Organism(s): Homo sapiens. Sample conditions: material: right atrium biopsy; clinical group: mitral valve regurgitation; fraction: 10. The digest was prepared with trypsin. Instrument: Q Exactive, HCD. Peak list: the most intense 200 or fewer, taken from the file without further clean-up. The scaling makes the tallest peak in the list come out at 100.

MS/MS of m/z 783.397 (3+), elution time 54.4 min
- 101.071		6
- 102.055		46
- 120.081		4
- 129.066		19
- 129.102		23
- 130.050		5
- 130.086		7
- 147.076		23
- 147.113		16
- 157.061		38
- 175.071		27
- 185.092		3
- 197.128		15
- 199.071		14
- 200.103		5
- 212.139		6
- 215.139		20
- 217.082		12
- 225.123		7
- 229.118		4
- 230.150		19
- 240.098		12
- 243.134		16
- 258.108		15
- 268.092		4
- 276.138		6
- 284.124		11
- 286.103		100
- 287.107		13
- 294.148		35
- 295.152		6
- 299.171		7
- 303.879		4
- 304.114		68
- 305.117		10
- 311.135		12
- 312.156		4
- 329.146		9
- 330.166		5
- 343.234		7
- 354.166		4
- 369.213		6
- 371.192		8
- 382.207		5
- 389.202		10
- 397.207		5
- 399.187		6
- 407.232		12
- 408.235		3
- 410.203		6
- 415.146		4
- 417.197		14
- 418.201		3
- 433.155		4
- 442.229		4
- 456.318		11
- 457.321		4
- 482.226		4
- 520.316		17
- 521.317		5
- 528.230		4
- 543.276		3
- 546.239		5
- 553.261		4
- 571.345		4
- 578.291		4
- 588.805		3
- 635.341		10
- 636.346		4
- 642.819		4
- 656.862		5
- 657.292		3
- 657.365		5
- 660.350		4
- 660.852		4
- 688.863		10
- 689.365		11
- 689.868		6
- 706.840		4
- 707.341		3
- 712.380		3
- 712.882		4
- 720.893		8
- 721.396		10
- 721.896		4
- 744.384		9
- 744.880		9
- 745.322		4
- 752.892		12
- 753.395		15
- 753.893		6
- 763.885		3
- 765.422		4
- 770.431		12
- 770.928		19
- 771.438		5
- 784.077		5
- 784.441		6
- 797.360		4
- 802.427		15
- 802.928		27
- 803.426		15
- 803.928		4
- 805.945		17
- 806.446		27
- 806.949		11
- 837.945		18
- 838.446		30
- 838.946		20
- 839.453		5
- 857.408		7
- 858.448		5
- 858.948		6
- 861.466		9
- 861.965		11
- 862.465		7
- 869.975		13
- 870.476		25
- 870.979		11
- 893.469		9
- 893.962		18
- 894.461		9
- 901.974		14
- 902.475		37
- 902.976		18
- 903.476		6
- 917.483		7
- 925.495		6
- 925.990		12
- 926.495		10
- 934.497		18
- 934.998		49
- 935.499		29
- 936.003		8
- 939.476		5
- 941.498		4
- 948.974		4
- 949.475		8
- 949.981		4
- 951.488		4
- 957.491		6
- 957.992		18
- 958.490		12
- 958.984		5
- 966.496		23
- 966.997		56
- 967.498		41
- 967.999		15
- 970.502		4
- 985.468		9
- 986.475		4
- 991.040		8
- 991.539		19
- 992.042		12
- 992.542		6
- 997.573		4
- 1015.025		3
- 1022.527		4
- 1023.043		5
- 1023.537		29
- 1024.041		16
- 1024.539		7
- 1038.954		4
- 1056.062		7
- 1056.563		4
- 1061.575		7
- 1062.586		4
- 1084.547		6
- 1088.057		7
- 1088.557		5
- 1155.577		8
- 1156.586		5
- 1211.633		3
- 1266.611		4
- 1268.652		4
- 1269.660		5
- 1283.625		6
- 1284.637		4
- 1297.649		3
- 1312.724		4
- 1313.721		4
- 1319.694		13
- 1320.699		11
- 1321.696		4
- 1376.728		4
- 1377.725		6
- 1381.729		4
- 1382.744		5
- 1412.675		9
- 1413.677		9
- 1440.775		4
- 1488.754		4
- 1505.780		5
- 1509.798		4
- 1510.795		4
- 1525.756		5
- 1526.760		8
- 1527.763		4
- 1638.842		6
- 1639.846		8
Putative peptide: SSEIEQAVQSLDRNGVDLLM[Oxidation]K
How sure: 0.99
Modifications: oxidation on M20
Explained intensity: 53%
Bond coverage: 15 of 20
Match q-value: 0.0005
Species: Homo sapiens
Measured neutral mass: 2347.169 Da
Order not shown by the fragments: S10-L11, R13-V16
Identified fragments:
101.071  imm Q
102.055  imm E
129.102  y1-18
130.086  y1-17
147.076  a2
147.113  y1
157.061  b2-18
175.071  b2
230.150  y2-64
276.138  y2-18
286.103  b3-18
287.107  b3-18 iso1
294.148  y2
295.152  y2 iso1
299.171  internal QAV
304.114  b3
305.117  b3 iso1
311.135  internal EQA-18
312.156  internal SEI-18
329.146  internal EQA
330.166  internal SEI
343.234  y3-64
371.192  internal IEQ
389.202  a4
399.187  b4-18
407.232  y3
408.235  y3 iso1
417.197  b4
418.201  b4 iso1
442.229  internal IEQA
456.318  y4-64
457.321  y4-64 iso1
520.316  y4
521.317  y4 iso1
528.230  b5-18
546.239  b5
571.345  y5-64
588.805  y10^2
635.341  y5
636.346  y5 iso1
656.862  y12-64^2
657.365  y12-64^2 iso1
688.863  y12^2
689.365  y12^2 iso1
689.868  y12^2 iso2
720.893  y13-64^2
721.396  y13-64^2 iso1
721.896  y13-64^2 iso2
744.384  y13-17^2
744.880  y13-17^2 iso1
752.892  y13^2
753.395  y13^2 iso1
753.893  y13^2 iso2
770.431  y14-64^2
770.928  y14-64^2 iso1
802.427  y14^2
802.928  y14^2 iso1
803.426  y14^2 iso2
803.928  y14^2 iso3
805.945  y15-64^2
806.446  y15-64^2 iso1
806.949  y15-64^2 iso2
837.945  y15^2
838.446  y15^2 iso1
838.946  y15^2 iso2
839.453  y15^2 iso3
869.975  y16-64^2
870.476  y16-64^2 iso1
870.979  y16-64^2 iso2
893.469  y16-17^2
901.974  y16^2
934.497  y17-64^2
957.491  y17-18^2
966.496  y17^2
991.040  y18-64^2
997.573  y9-64
1023.043  y18^2
1061.575  y9
1062.586  y9 iso1
1312.724  y12-64
1313.721  y12-64 iso1
1376.728  y12
1377.725  y12 iso1
1440.775  y13-64